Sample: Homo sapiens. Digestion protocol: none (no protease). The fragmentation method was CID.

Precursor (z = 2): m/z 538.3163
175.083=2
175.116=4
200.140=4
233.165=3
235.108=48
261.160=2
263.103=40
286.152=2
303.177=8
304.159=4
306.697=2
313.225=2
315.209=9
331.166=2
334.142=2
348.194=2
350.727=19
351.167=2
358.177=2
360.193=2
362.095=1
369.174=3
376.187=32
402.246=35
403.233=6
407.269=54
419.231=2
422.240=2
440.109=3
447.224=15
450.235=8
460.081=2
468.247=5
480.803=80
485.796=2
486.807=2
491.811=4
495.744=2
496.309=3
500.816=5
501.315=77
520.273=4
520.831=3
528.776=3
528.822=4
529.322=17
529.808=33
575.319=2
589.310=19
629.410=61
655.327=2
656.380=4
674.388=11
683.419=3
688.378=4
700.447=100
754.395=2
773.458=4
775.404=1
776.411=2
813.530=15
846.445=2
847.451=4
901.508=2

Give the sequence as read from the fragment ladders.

Precursor m/z 538.3163 at 2+ works out to 1074.618 Da neutral mass.

y series, C-terminal end first, starting from the mass of water plus a proton (19.018):
y2 303.177: +284.159 = a gap that may be Q + R (this step gives no order)
y3 402.246: +99.069 = V
y4 501.315: +99.069 = V
y5 629.410: +128.095 = K
y6 700.447: +71.037 = A
y7 813.530: +113.083 = L/I
Whole peptide (MH+) minus the last y ion: 262.10 = a gap that may be D + F, or M + M (this step gives no order)

b series (read from the N-terminus; start 1.007, a proton):
b2 263.103: +262.096 = a gap that may be D + F, or M + M (this step gives no order)
b3 376.187: +113.084 = L/I
b4 447.224: +71.037 = A
b5 575.319: +128.095 = K
b6 674.388: +99.069 = V
b7 773.458: +99.070 = V
b8 901.508: +128.050 = Q
What remains between the final b ion and the whole peptide (MH+, less water)? 156.11 = R

Result: [262.096]LAKVVQR, incomplete where a mass is shown. L is written for L/I.

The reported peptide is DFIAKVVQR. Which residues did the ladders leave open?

262.096: DF, 262.095 by calculation
The peptide's calculated mass is 1074.619 Da.

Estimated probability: 99%
Peak annotations:
- 200.140: internal-AK
- 233.165: internal-FI-28
- 235.108: a2
- 261.160: internal-FI
- 263.103: b2
- 286.152: y2-17
- 303.177: y2
- 306.697: y5-17^2+
- 313.225: internal-IAK
- 315.209: y5^2+
- 348.194: a3
- 350.727: y6^2+
- 358.177: b3-18
- 376.187: b3
- 402.246: y3
- 407.269: y7^2+
- 419.231: a4
- 447.224: b4
- 480.803: y8^2+
- 501.315: y4
- 529.808: parent-17^2+
- 575.319: b5
- 629.410: y5
- 656.380: b6-18
- 674.388: b6
- 683.419: y6-17
- 700.447: y6
- 773.458: b7
- 813.530: y7
- 901.508: b8